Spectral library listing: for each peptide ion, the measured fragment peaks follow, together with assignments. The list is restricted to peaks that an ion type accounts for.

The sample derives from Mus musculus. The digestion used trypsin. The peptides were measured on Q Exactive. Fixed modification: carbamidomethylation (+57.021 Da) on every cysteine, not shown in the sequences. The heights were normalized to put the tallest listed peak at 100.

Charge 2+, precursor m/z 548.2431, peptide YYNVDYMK
130.086 4 y1-NH3
136.076 100 Imm-Y
147.113 4 y1
186.124 5 internal NV-CO
214.119 10 internal NV
251.103 5 internal DY-CO
278.113 3 internal YN
278.153 11 y2
279.098 3 internal DY
299.139 38 a2
327.134 3 b2
329.145 11 internal NVD
441.217 15 y3
492.209 12 internal YNVD
556.245 9 y4
655.314 3 y5
752.327 4 y6-NH3
769.355 22 y6
932.419 11 y7
Assignment confidence: 0.99